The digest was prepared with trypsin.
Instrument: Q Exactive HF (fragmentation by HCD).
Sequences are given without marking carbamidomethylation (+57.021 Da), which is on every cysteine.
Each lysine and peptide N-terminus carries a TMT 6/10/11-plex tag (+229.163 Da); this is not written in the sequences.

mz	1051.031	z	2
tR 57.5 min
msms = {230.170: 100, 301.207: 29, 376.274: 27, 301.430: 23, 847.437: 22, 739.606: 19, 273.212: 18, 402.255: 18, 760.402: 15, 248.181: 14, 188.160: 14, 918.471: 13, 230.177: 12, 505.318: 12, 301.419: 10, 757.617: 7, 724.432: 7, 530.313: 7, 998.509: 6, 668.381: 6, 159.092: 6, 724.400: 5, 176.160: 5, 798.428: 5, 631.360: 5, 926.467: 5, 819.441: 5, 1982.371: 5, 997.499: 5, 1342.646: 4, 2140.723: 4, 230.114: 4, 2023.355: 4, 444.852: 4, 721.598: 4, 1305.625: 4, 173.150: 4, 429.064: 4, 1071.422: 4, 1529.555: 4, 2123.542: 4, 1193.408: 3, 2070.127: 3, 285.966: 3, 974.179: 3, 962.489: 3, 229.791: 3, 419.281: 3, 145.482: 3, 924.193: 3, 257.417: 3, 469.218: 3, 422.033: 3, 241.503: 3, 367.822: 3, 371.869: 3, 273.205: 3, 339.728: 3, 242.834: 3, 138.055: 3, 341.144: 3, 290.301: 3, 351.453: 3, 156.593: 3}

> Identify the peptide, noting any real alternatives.
1) ATQTESAWAEEYEK (secure, 99%)

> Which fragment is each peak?
376.274 = y1, 505.318 = y2, 668.381 = y3, 926.467 = y5, 997.499 = y6, 301.207 = b1, 402.255 = b2, 530.313 = b3, 631.360 = b4, 760.402 = b5, 847.437 = b6, 918.471 = b7, 273.212 = a1, 819.441 = a6, 159.092 = immonium W, 230.170 = tag ion

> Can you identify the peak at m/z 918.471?
Ion b7 is the peak at m/z 918.471: the first 7 residues (ATQTESA), charge 1+.

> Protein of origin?
Protein FAM117B (Fam117b, Q3U3E2), residues 245 to 258.

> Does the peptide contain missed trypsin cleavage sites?
The peptide contains none.